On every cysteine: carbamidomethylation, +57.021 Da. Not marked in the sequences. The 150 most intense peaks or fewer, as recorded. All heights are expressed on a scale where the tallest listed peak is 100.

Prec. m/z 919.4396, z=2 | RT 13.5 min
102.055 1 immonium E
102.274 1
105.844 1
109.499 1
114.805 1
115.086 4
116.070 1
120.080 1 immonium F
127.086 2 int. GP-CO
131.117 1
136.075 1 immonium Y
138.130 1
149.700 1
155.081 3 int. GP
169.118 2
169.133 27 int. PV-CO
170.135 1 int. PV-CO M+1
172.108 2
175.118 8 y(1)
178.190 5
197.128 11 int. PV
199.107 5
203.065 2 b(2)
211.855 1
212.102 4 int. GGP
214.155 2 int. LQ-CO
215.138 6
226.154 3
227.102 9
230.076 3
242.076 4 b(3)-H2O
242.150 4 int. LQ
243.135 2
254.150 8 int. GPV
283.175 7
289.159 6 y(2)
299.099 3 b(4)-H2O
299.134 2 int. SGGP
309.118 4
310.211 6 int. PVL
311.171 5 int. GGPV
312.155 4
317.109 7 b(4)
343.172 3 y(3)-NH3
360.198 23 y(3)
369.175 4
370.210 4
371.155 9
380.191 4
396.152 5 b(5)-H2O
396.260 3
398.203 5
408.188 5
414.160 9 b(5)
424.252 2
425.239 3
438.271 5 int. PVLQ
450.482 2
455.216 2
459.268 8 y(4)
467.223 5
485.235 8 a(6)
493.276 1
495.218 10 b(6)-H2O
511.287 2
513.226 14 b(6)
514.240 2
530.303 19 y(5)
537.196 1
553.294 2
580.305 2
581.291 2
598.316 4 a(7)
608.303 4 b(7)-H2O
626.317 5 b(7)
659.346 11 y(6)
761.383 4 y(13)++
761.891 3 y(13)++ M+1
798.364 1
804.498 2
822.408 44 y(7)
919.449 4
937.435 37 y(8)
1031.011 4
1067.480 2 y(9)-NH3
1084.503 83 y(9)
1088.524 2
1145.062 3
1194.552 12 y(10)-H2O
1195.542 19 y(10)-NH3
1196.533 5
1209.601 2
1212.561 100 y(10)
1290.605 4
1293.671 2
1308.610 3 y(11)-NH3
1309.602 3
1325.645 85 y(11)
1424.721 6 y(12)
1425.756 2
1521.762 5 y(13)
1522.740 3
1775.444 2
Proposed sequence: DSGGPVLQFDYEAVANR (almost certain, 99%)
Chemical formula: C80H120N22O28; Calculated monoisotopic mass: 1836.8642 Da; Mass error: +0.2 ppm; Explained intensity: 80%; Bond coverage: 14 of 16; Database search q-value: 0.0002; Residues whose order the peaks leave open: D1-S2

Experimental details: The proteins were cleaved with trypsin. Analysis was carried out on Orbitrap Fusion Lumos.